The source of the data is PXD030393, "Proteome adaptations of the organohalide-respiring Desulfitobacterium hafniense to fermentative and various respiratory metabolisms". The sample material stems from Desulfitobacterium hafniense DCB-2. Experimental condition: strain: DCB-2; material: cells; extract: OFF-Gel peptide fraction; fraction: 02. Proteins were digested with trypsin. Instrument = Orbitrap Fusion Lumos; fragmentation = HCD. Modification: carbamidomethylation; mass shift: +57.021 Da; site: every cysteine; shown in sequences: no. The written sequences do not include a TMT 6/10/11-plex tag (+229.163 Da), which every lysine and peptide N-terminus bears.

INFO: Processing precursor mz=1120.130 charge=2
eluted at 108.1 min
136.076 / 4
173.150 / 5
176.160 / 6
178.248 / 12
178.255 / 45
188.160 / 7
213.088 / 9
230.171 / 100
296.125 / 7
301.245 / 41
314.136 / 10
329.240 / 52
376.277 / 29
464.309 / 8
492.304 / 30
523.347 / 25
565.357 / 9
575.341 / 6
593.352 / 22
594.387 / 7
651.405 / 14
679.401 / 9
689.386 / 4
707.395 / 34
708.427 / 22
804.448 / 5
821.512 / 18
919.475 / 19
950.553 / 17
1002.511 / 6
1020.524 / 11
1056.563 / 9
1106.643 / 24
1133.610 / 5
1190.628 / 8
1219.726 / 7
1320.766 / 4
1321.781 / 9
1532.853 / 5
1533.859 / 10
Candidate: VYTNPDTIGVELGGAFK, 0.99
Mods: only the fixed ones
Calculated monoisotopic mass: 2238.2302 Da
Share of listed intensity explained: 85%
Organism: Desulfitobacterium hafniense
Annotation: 230.171 is cleaved tag; 329.240 is b1; 301.245 is a1; 707.395 is b4; 492.304 is b2; 376.277 is y1; 523.347 is y2; 1106.643 is y9; 708.427 is y5; 593.352 is b3; 919.475 is b6; 821.512 is y6; 950.553 is y7; 651.405 is y4; 1020.524 is b7; 314.136 is int(PDT); 679.401 is a4; 213.088 is int(PD); 565.357 is a3; 1190.628 is b9; 464.309 is a2; 1219.726 is y10; 296.125 is int(PDT-H2O); 594.387 is y3; 1002.511 is b7-H2O; 575.341 is b3-H2O; 1133.610 is b8; 804.448 is b5; 1532.853 is y13; 136.076 is immonium Y; 689.386 is b4-H2O; 1320.766 is y11